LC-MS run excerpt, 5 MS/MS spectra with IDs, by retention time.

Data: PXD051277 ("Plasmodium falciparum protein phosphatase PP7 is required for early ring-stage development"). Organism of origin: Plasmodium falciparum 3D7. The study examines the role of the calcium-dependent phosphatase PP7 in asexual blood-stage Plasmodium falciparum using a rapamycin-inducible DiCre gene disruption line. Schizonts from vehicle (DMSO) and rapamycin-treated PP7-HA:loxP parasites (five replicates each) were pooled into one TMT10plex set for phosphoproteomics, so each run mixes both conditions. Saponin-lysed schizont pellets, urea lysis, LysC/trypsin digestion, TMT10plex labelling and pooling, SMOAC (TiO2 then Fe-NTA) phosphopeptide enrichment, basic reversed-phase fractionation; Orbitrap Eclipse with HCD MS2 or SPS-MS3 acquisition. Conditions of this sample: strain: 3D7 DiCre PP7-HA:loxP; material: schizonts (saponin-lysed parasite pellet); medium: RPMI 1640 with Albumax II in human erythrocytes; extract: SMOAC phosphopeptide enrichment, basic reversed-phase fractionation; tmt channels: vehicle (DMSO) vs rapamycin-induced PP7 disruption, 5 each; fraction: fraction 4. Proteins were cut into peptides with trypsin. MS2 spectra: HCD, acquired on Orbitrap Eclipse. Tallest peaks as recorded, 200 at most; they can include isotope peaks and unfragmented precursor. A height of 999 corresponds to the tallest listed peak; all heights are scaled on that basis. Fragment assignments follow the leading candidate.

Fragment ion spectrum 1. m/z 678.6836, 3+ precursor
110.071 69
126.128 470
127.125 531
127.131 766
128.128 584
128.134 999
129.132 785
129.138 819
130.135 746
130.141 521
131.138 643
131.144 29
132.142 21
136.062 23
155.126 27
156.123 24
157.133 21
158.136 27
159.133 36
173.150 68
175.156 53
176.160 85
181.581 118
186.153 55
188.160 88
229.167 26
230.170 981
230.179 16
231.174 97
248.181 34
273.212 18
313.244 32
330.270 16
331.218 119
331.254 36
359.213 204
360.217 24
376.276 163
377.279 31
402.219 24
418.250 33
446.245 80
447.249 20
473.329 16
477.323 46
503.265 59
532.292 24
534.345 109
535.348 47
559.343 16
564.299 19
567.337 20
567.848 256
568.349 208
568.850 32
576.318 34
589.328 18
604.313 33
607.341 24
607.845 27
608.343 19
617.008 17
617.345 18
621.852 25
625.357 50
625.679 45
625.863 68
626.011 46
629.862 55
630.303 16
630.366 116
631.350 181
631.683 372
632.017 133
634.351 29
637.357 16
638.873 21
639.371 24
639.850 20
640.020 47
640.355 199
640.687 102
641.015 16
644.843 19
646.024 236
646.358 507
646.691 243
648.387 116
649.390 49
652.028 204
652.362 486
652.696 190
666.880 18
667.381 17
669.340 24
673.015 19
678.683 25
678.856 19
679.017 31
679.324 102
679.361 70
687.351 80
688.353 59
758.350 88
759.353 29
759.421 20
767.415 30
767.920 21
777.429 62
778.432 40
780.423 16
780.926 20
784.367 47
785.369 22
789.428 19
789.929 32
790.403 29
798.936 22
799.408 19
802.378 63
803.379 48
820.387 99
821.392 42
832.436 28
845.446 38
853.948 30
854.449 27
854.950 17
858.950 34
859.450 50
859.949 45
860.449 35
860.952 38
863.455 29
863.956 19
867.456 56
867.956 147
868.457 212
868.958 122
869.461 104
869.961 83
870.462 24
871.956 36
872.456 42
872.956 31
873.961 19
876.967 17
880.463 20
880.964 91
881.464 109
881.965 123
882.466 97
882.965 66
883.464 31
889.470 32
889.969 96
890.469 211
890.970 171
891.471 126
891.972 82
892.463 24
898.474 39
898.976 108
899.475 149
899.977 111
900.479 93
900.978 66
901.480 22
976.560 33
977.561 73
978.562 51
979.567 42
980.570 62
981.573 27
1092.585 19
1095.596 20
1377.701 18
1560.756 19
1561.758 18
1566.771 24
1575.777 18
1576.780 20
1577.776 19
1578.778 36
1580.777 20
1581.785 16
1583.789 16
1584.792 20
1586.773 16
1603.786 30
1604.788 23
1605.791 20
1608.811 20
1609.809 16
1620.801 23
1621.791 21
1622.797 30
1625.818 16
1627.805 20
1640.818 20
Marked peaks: 126.128 = tag reporter, 127.125 = tag reporter, 127.131 = tag reporter, 128.128 = tag reporter, 128.134 = tag reporter, 129.132 = tag reporter, 129.138 = tag reporter, 130.135 = tag reporter, 130.141 = tag reporter, 131.138 = tag reporter, 131.144 = tag reporter, 132.142 = tag reporter M+1, 230.170 = intact tag, 231.174 = intact tag M+1, 331.218 = a1, 359.213 = b1, 360.217 = b1 M+1, 376.276 = y1, 377.279 = y1 M+1, 418.250 = a2, 446.245 = b2, 447.249 = b2 M+1, 477.323 = y2, 503.265 = b3, 534.345 = y3, 535.348 = y3 M+1, 567.848 = y6++, 568.349 = y6++ M+1, 568.850 = y6++ M+2, 576.318 = a4, 604.313 = b4, 625.357 = y7++, 625.863 = y7++ M+1, 644.843 = b8-H3PO4++, 646.024 = prec-H3PO4+++, 646.358 = prec-H3PO4+++ M+1, 646.691 = prec-H3PO4+++ M+2, 648.387 = y4, 649.390 = y4 M+1, 666.880 = y8-H3PO4++, 667.381 = y8-H3PO4++ M+1, 678.683 = prec+++, 679.017 = prec+++ M+1, 687.351 = b5-H3PO4, 688.353 = b5-H3PO4 M+1, 759.421 = y5-H2O, 777.429 = y5, 778.432 = y5 M+1, 789.428 = y11-H3PO4++, 789.929 = y11-H3PO4++ M+1, 802.378 = b6-H3PO4, 803.379 = b6-H3PO4 M+1
What it could be: {"[TMT6plex]-ESGTT[Phospho]DK[TMT6plex]ENGTK[TMT6plex]": "fairly high, 95%"}
Source protein: Uncharacterized protein (PF3D7_1221900, Q8I5J4)
Protein positions: 374-385
Organism: Plasmodium falciparum

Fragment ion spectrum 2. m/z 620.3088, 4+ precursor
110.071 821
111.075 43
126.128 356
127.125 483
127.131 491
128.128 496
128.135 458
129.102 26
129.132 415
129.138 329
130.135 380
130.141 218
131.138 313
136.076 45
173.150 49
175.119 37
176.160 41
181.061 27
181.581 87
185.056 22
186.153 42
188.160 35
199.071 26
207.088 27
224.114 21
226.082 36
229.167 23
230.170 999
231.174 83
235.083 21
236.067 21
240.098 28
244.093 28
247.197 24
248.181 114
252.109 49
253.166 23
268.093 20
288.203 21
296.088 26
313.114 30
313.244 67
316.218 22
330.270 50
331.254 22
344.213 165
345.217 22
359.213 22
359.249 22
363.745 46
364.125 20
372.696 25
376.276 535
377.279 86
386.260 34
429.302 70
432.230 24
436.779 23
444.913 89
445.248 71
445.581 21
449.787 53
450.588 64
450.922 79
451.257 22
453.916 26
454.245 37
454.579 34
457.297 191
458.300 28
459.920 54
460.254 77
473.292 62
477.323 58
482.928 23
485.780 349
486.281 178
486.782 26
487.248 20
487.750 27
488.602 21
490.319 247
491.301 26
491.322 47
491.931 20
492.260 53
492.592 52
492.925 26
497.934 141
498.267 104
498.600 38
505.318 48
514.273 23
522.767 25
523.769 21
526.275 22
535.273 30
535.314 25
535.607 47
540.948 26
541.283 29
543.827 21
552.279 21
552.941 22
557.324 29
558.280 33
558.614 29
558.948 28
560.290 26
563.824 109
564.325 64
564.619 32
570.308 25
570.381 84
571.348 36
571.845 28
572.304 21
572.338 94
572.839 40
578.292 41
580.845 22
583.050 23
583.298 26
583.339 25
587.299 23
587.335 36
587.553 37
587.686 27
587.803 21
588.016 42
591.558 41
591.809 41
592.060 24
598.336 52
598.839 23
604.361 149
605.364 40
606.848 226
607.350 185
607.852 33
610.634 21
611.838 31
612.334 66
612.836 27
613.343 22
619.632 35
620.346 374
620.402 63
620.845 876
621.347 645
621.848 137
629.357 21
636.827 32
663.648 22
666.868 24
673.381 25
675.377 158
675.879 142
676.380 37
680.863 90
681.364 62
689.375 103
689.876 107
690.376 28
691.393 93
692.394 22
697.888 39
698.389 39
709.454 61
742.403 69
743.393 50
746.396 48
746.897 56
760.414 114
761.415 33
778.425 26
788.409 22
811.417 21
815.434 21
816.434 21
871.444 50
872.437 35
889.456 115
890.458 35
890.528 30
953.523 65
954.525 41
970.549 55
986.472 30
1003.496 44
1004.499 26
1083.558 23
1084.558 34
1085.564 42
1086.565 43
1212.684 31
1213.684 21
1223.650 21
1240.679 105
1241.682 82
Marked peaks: 110.071 = immonium H, 111.075 = immonium H M+1, 126.128 = tag reporter, 127.125 = tag reporter, 127.131 = tag reporter, 128.128 = tag reporter, 128.135 = tag reporter, 129.132 = tag reporter, 129.138 = tag reporter, 130.135 = tag reporter, 130.141 = tag reporter, 131.138 = tag reporter, 224.114 = internal NH-CO, 226.082 = internal NE-H2O, 230.170 = intact tag, 231.174 = intact tag M+1, 244.093 = internal NE, 252.109 = internal NH, 316.218 = a1, 344.213 = b1, 345.217 = b1 M+1, 359.249 = y1-NH3, 363.745 = b4++, 376.276 = y1, 377.279 = y1 M+1, 429.302 = a2, 457.297 = b2, 458.300 = b2 M+1, 459.920 = b10+++, 460.254 = b10+++ M+1, 473.292 = y2-NH3, 485.780 = b6++, 486.281 = b6++ M+1, 486.782 = b6++ M+2, 490.319 = y2, 491.322 = y2 M+1, 497.934 = b11+++, 498.267 = b11+++ M+1, 498.600 = b11+++ M+2, 535.314 = b7++, 540.948 = b12+++, 541.283 = b12+++ M+1, 563.824 = b8++, 564.325 = b8++ M+1, 570.381 = b3, 587.335 = y3-NH3, 604.361 = y3, 605.364 = y3 M+1, 611.838 = b9-H2O++, 612.334 = b9-NH3++, 612.836 = b9-NH3++ M+1, 613.343 = b9-NH3++ M+2, 673.381 = y4-H2O, 680.863 = b10-NH3++, 681.364 = b10-NH3++ M+1, 689.375 = b10++, 689.876 = b10++ M+1, 690.376 = b10++ M+2, 691.393 = y4, 692.394 = y4 M+1, 709.454 = b4-NH3, 746.396 = b11++, 746.897 = b11++ M+1, 760.414 = y5-H3PO4, 761.415 = y5-H3PO4 M+1, 889.456 = y6-H3PO4, 890.458 = y6-H3PO4 M+1, 953.523 = b6-NH3, 954.525 = b6-NH3 M+1, 970.549 = b6, 1003.496 = y7-H3PO4, 1004.499 = y7-H3PO4 M+1, 1212.684 = a9, 1213.684 = a9 M+1, 1223.650 = b9-NH3, 1240.679 = b9, 1241.682 = b9 M+1
What it could be: {"[TMT6plex]-NILREDVGNHNES[Phospho]SNNK[TMT6plex]": "fairly high, 85%", "[TMT6plex]-NILREDVGNHNESS[Phospho]NNK[TMT6plex]": "very low, 15%"}
Too few site-determining ions to place the modification firmly.
Source protein: Uncharacterized protein (PF3D7_1132400, Q8II41)
Protein positions: 747-763
Organism: Plasmodium falciparum

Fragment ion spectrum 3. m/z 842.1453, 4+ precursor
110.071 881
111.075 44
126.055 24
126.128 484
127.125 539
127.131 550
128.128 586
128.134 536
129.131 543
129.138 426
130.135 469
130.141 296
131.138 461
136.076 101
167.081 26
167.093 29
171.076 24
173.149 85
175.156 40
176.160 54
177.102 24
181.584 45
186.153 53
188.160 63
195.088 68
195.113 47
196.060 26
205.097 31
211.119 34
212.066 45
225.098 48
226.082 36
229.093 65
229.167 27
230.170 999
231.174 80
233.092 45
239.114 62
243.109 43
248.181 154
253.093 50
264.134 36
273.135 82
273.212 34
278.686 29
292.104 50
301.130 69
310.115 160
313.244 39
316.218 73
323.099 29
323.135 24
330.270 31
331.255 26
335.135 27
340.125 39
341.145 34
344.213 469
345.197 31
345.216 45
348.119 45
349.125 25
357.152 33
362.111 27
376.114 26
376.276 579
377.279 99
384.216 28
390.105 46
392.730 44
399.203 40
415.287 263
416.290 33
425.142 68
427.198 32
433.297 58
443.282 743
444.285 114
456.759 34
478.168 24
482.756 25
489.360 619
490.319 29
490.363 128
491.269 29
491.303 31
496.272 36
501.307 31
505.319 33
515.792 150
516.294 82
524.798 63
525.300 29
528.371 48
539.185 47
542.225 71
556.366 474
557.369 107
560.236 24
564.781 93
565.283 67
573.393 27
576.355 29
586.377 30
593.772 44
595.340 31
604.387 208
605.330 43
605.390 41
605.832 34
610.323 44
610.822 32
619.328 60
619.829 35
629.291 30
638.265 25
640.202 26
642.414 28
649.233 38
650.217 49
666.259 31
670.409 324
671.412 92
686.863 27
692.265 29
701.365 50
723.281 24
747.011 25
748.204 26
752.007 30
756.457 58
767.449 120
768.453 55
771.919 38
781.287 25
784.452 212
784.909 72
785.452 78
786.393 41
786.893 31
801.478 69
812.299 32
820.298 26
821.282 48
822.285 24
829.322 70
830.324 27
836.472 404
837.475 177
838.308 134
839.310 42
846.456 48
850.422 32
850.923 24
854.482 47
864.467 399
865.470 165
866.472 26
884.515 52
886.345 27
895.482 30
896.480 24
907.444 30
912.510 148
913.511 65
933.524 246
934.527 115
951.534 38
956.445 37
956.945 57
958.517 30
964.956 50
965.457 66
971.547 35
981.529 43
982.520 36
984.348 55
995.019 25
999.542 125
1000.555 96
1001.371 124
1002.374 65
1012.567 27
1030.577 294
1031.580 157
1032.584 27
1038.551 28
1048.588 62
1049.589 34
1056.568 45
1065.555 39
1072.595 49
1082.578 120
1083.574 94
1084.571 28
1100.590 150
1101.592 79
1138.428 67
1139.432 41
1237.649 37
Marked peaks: 110.071 = immonium H, 111.075 = immonium H M+1, 126.128 = tag reporter, 127.125 = tag reporter, 127.131 = tag reporter, 128.128 = tag reporter, 128.134 = tag reporter, 129.131 = tag reporter, 129.138 = tag reporter, 130.135 = tag reporter, 130.141 = tag reporter, 131.138 = tag reporter, 136.076 = immonium Y, 167.093 = internal HG-CO, 195.088 = internal HG, 195.113 = internal PP, 211.119 = internal TH-CO, 225.098 = internal DH-CO, 229.093 = internal NN, 230.170 = intact tag, 231.174 = intact tag M+1, 239.114 = internal TH, 243.109 = internal NQ, 253.093 = internal DH, 273.135 = internal HY-CO, 301.130 = internal HY, 310.115 = internal DHG, 316.218 = a1, 335.135 = internal YGN, 344.213 = b1, 345.216 = b1 M+1, 357.152 = internal NNQ, 362.111 = internal PPS[Phospho], 376.276 = y1, 377.279 = y1 M+1, 415.287 = a2, 416.290 = a2 M+1, 425.142 = internal DHGD, 443.282 = b2, 444.285 = b2 M+1, 489.360 = y2, 490.363 = y2 M+1, 515.792 = y7-H3PO4++, 516.294 = y7-H3PO4++ M+1, 528.371 = a3, 556.366 = b3, 557.369 = b3 M+1, 564.781 = y7++, 565.283 = y7++ M+1, 586.377 = y3-H2O, 604.387 = y3, 605.390 = y3 M+1, 610.323 = b9-H2O++, 610.822 = b9-H2O++ M+1, 619.328 = b9++, 619.829 = b9++ M+1, 640.202 = internal PPS[Phospho]YD, 642.414 = a4, 670.409 = b4, 671.412 = b4 M+1, 756.457 = a5, 767.449 = y4, 768.453 = y4 M+1, 784.452 = b5, 785.452 = b5 M+1, 786.393 = b12++, 786.893 = b12++ M+1, 836.472 = y5-H3PO4, 837.475 = y5-H3PO4 M+1, 850.422 = b13++, 850.923 = b13++ M+1, 884.515 = a6, 895.482 = b6-NH3, 896.480 = b6-NH3 M+1, 907.444 = b14++, 912.510 = b6, 913.511 = b6 M+1, 933.524 = y6-H3PO4, 934.527 = y6-H3PO4 M+1, 956.445 = b15-NH3++, 956.945 = b15-NH3++ M+1, 964.956 = b15++, 965.457 = b15++ M+1, 971.547 = a7, 981.529 = b7-H2O, 982.520 = b7-NH3, 999.542 = b7, 1030.577 = y7-H3PO4, 1031.580 = y7-H3PO4 M+1, 1032.584 = y7-H3PO4 M+2, 1072.595 = a8, 1082.578 = b8-H2O, 1083.574 = b8-H2O M+1, 1084.571 = b8-H2O M+2, 1100.590 = b8, 1101.592 = b8 M+1, 1237.649 = b9
What it could be: {"[TMT6plex]-NVINNQSTHYGNQNDHGDPPS[Phospho]YDLK[TMT6plex]": "fairly high, 95%"}
Source protein: Pre-mRNA-splicing factor CWC2, putative (PF3D7_0515000, Q8I3V8)
Protein positions: 249-273
Organism: Plasmodium falciparum

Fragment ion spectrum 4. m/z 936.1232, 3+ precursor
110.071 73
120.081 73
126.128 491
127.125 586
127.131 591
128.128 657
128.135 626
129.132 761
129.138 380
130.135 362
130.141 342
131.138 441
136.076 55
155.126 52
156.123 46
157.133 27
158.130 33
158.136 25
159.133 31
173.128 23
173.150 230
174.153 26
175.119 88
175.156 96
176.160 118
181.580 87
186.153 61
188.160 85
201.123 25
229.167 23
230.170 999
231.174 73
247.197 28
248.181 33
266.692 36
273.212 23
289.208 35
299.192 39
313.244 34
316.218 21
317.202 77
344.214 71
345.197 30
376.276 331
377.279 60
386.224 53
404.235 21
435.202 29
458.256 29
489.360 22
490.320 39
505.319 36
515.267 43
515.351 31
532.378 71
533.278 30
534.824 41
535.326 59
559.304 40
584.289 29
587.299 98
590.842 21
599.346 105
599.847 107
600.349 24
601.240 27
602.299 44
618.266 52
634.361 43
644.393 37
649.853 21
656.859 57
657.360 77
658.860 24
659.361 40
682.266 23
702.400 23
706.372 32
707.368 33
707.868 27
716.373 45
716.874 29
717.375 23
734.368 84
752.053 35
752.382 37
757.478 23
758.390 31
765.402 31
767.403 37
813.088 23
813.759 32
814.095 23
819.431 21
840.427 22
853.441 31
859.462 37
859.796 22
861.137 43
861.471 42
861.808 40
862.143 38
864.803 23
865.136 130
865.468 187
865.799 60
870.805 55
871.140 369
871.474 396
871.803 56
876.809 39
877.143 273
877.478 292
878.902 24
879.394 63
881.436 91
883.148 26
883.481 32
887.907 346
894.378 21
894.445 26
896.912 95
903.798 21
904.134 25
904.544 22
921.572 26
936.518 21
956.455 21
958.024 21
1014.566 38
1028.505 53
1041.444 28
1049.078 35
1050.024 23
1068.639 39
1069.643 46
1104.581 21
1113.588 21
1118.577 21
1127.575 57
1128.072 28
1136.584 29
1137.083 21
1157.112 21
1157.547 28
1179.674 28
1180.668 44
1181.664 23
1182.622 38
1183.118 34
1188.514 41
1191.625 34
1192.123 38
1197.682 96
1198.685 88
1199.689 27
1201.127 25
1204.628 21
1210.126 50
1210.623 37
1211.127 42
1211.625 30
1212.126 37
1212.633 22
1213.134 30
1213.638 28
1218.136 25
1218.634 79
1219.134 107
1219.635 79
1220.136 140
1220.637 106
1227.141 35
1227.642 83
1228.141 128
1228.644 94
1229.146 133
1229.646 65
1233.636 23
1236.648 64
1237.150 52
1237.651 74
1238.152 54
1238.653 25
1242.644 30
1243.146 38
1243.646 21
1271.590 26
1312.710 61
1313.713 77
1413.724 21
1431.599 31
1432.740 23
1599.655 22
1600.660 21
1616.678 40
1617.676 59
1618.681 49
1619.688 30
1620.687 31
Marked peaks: 120.081 = immonium F, 126.128 = tag reporter, 127.125 = tag reporter, 127.131 = tag reporter, 128.128 = tag reporter, 128.135 = tag reporter, 129.132 = tag reporter, 129.138 = tag reporter, 130.135 = tag reporter, 130.141 = tag reporter, 131.138 = tag reporter, 230.170 = intact tag, 231.174 = intact tag M+1, 266.692 = y2++, 289.208 = a1, 317.202 = b1, 376.276 = y1, 377.279 = y1 M+1, 386.224 = b2-H3PO4, 515.267 = b3-H3PO4, 515.351 = y2-NH3, 532.378 = y2, 534.824 = y6++, 599.346 = y7++, 599.847 = y7++ M+1, 600.349 = y7++ M+2, 644.393 = y3-NH3, 656.859 = y8++, 657.360 = y8++ M+1, 682.266 = b4-H3PO4, 757.478 = y4-NH3, 904.544 = y5-NH3, 921.572 = y5, 1068.639 = y6, 1069.643 = y6 M+1, 1179.674 = y7-H2O, 1180.668 = y7-NH3, 1181.664 = y7-NH3 M+1, 1197.682 = y7, 1198.685 = y7 M+1, 1199.689 = y7 M+2, 1312.710 = y8, 1313.713 = y8 M+1
What it could be: {"[TMT6plex]-SS[Phospho]ES[Phospho]LK[TMT6plex]EDDEFFLERK[TMT6plex]": "fairly high, 95%"}
Source protein: Uncharacterized protein (PF3D7_1365800, A0A5K1K961)
Protein positions: 13-28
Organism: Plasmodium falciparum

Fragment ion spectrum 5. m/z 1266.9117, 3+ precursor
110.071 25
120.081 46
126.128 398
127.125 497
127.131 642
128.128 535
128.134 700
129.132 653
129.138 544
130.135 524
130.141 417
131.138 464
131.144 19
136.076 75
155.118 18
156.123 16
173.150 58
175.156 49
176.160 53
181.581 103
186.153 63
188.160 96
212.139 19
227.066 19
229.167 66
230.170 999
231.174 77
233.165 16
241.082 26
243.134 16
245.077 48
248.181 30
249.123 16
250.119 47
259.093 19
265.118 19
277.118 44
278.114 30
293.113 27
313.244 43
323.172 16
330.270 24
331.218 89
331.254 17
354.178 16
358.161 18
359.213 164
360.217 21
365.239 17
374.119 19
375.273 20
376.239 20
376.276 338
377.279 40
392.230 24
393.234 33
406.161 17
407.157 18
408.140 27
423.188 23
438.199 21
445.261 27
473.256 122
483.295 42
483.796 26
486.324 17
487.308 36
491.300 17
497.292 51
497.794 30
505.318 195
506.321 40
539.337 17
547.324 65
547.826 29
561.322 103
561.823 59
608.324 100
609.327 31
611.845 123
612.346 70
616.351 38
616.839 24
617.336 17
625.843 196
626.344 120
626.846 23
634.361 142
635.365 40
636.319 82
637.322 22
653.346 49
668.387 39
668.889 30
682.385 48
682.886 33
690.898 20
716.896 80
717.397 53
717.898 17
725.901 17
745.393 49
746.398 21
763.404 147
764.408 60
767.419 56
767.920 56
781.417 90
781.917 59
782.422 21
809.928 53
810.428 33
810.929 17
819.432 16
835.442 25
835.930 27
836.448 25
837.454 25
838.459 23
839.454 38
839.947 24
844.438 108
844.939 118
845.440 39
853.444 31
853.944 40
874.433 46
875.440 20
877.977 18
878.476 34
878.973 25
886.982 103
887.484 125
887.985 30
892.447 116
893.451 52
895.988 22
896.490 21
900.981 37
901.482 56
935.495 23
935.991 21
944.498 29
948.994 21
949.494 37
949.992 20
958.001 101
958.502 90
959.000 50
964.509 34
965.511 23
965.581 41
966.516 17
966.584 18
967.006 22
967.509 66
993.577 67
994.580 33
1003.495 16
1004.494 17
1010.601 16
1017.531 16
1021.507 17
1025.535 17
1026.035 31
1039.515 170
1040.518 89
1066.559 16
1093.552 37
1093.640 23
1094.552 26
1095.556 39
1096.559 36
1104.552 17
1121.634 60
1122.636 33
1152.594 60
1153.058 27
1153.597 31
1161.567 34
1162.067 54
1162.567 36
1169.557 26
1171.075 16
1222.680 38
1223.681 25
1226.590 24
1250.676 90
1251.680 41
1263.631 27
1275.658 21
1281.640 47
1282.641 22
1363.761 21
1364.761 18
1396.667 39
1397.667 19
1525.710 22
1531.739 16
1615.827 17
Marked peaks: 120.081 = immonium F, 126.128 = tag reporter, 127.125 = tag reporter, 127.131 = tag reporter, 128.128 = tag reporter, 128.134 = tag reporter, 129.132 = tag reporter, 129.138 = tag reporter, 130.135 = tag reporter, 130.141 = tag reporter, 131.138 = tag reporter, 131.144 = tag reporter, 136.076 = immonium Y, 227.066 = internal ED-H2O, 230.170 = intact tag, 231.174 = intact tag M+1, 241.082 = internal EE-H2O, 243.134 = internal EI, 245.077 = internal ED, 249.123 = internal FE-CO, 250.119 = internal NY-CO, 259.093 = internal EE, 277.118 = internal FE, 278.114 = internal NY, 331.218 = a1, 358.161 = internal DEL, 359.213 = b1, 360.217 = b1 M+1, 374.119 = internal EDE, 376.276 = y1, 377.279 = y1 M+1, 406.161 = internal FEE, 445.261 = a2, 473.256 = b2, 486.324 = internal K[TMT6plex]Q, 487.308 = y2-H2O, 497.292 = b4++, 497.794 = b4++ M+1, 505.318 = y2, 506.321 = y2 M+1, 561.322 = b5++, 561.823 = b5++ M+1, 608.324 = a3, 609.327 = a3 M+1, 616.351 = y3-H2O, 616.839 = b6-H2O++, 617.336 = b6-H2O++ M+1, 625.843 = b6++, 626.344 = b6++ M+1, 626.846 = b6++ M+2, 634.361 = y3, 635.365 = y3 M+1, 636.319 = b3, 637.322 = b3 M+1, 682.385 = b7++, 682.886 = b7++ M+1, 716.896 = b8-H3PO4++, 717.397 = b8-H3PO4++ M+1, 717.898 = b8-H3PO4++ M+2, 745.393 = y4-H2O, 746.398 = y4-H2O M+1, 763.404 = y4, 764.408 = y4 M+1, 781.417 = b9-H3PO4++, 781.917 = b9-H3PO4++ M+1, 782.422 = b9-H3PO4++ M+2, 809.928 = b10-H3PO4++, 810.428 = b10-H3PO4++ M+1, 810.929 = b10-H3PO4++ M+2, 853.444 = b11-H3PO4++, 853.944 = b11-H3PO4++ M+1, 874.433 = y5-H2O, 875.440 = y5-H2O M+1, 892.447 = y5, 893.451 = y5 M+1, 965.581 = a4, 966.584 = a4 M+1, 967.006 = b13-H3PO4++, 993.577 = b4, 994.580 = b4 M+1, 1021.507 = y6-H2O, 1039.515 = y6, 1040.518 = y6 M+1, 1093.640 = a5, 1121.634 = b5, 1122.636 = b5 M+1, 1152.594 = y7, 1153.597 = y7 M+1, 1222.680 = a6, 1223.681 = a6 M+1, 1250.676 = b6, 1251.680 = b6 M+1, 1263.631 = y8-H2O, 1281.640 = y8, 1282.641 = y8 M+1, 1363.761 = b7, 1364.761 = b7 M+1, 1396.667 = y9, 1397.667 = y9 M+1, 1525.710 = y10
What it could be: {"[TMT6plex]-ENYK[TMT6plex]QEIS[Phospho]EGSINY[Phospho]EDELFEEEEK[TMT6plex]": "fairly high, 95%"}
Source protein: Midasin (PF3D7_1434500, Q8ILB9)
Protein positions: 7296-7319
Organism: Plasmodium falciparum